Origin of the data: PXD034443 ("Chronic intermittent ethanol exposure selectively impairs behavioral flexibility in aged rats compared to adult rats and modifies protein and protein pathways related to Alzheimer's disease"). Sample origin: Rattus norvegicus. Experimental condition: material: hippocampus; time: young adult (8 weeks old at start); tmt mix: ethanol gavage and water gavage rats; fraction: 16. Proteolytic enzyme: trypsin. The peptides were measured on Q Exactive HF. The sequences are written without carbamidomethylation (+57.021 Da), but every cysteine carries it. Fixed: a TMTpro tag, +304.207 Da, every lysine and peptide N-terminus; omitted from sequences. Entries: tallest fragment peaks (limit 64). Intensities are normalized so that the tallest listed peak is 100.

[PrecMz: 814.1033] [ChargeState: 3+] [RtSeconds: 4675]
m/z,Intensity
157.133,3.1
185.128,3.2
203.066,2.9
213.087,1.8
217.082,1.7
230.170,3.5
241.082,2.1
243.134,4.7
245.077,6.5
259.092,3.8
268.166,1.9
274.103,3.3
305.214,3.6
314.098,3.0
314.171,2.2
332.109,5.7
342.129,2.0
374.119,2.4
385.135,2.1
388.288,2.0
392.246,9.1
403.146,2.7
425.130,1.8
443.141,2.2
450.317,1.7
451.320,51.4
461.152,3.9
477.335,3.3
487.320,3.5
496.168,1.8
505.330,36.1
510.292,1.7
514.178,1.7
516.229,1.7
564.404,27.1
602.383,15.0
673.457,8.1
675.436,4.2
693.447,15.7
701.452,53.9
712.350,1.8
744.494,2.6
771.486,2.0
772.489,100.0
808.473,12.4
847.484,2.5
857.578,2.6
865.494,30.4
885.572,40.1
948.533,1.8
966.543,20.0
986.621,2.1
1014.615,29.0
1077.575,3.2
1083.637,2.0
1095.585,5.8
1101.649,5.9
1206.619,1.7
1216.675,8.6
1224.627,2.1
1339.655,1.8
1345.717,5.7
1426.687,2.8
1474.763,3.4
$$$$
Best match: SLPVALESDEETGDELK (99%)
Mods: only the fixed ones | Elemental formula: C93[13C]14H176N20[15N]4O39 | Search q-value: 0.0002 | From protein: Junctophilin (Jph3, D3ZWH2) | Taxon: Rattus norvegicus | Neutral mass: 2439.288 Da | Order not shown by the fragments: none
Annotation: 772.489 = b5 | 701.452 = b4 | 451.320 = y1 | 885.572 = b6 | 505.330 = b2 | 865.494 = y5 | 1014.615 = b7 | 564.404 = y2 | 966.543 = y6 | 693.447 = y3 | 602.383 = b3 | 808.473 = y4 | 392.246 = b1 | 1216.675 = b9 | 673.457 = a4 | 245.077 = int(DE) | 1101.649 = b8 | 1095.585 = y7 | 332.109 = int(ESD) | 1345.717 = b10 | 243.134 = int(LE) | 675.436 = y3-H2O | 461.152 = int(ESDE) | 259.092 = int(EE) | 305.214 = intact tag | 487.320 = b2-H2O | 1474.763 = b11 | 477.335 = a2 | 274.103 = int(TGD) | 185.128 = int(AL) | 1077.575 = y7-H2O | 157.133 = int(AL-CO) | 314.098 = int(ESD-H2O) | 203.066 = int(SD) | 1426.687 = y10 | 403.146 = int(ETGD) | 744.494 = a5 | 857.578 = a6 | 847.484 = y5-H2O | 374.119 = int(DEE) | 314.171 = int(ALE) | 986.621 = a7 | 241.082 = int(EE-H2O) | 1224.627 = y8 | 1083.637 = b8-H2O | 268.166 = int(PVA) | 1339.655 = y9 | 948.533 = y6-H2O | 217.082 = int(ES) | 1206.619 = y8-H2O | 510.292 = int(PVALE)